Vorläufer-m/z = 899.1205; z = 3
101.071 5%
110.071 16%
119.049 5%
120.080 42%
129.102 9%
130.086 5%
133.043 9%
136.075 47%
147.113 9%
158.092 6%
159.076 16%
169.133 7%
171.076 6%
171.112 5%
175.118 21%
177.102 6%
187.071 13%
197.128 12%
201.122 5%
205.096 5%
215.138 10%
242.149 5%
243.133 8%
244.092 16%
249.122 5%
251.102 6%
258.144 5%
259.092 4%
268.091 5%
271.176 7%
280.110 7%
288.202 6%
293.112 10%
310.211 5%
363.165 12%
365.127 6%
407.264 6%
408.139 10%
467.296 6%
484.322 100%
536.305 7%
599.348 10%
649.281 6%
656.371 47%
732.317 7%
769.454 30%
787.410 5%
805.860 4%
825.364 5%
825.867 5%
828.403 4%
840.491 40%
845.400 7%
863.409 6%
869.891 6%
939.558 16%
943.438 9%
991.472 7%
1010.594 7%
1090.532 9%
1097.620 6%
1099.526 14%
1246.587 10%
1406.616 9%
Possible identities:
1. LEGDYATIQVYEDTSAVAIGDPVLR, 0.99
PTMs: none
Elemental formula: C119H187N29O42
Theoretical neutral mass: 2694.3388 Da
Share of listed intensity explained: 66%
Bonds covered: 15 of 24
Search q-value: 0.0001
Organism: Brugia malayi
Order not shown by the fragments: L1-E2, G3-A6, T7-I8, Y11-T14, P22-V23
Matched peaks:
| m/z | ion |
|---|---|
| 101.071 | Q immonium |
| 136.075 | Y immonium |
| 158.092 | y1-NH3 |
| 159.076 | int(SA) |
| 169.133 | int(PV-CO) |
| 171.112 | int(AV) |
| 175.118 | y1 |
| 187.071 | int(EG) |
| 197.128 | int(PV) |
| 215.138 | a2 |
| 242.149 | int(IQ) |
| 243.133 | b2 |
| 258.144 | int(SAV) |
| 271.176 | y2-NH3 |
| 288.202 | y2 |
| 293.112 | int(YE) |
| 310.211 | int(PVL) |
| 408.139 | int(YED) |
| 467.296 | y4-NH3 |
| 484.322 | y4 |
| 599.348 | y5 |
| 649.281 | b6 |
| 656.371 | y6 |
| 732.317 | b7-H2O |
| 769.454 | y7 |
| 840.491 | y8 |
| 845.400 | b8-H2O |
| 863.409 | b8 |
| 939.558 | y9 |
| 991.472 | b9 |
| 1010.594 | y10 |
| 1090.532 | b10 |
| 1097.620 | y11 |

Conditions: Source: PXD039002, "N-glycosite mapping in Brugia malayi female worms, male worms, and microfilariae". Source species: Brugia malayi. The sample: material: whole worms; time: adult male; treatment: PNGase F deglycosylation in 18O water; extract: total tryptic peptides (no enrichment). Peptides were generated by digestion with trypsin. The mass spectrometer was Q Exactive.